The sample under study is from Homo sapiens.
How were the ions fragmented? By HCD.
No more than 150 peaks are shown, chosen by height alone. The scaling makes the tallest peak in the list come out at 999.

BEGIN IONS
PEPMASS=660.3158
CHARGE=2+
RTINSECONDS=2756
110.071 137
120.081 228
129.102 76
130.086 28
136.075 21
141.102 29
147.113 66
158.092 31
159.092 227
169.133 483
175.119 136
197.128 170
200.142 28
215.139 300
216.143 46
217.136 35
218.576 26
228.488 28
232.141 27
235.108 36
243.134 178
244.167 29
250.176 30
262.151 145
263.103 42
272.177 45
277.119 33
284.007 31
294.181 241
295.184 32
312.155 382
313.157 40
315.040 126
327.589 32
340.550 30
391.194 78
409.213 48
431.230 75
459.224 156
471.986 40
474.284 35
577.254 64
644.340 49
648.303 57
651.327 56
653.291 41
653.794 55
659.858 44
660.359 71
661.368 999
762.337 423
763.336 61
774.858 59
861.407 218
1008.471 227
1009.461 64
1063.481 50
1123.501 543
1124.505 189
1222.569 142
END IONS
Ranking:
  PVDFVNAADESR, 99%
PTMs: none
Chemical formula: C56H86N16O21
Intensity explained: 52%
Bond coverage: 9 of 11
Order taken from the database: N6-A7, A8-D9
Identified fragments: 1123.501 -> y10, 169.133 -> a2, 762.337 -> y7, 312.155 -> b3, 120.081 -> imm. F, 1008.471 -> y9, 861.407 -> y8, 1124.505 -> y10 isotope, 197.128 -> b2, 459.224 -> b4, 262.151 -> y2, 1222.569 -> y11, 175.119 -> y1, 391.194 -> y3, 431.230 -> a4, 577.254 -> y5, 763.336 -> y7 isotope, 263.103 -> internal DF, 313.157 -> b3 isotope, 235.108 -> internal DF-CO, 158.092 -> y1-NH3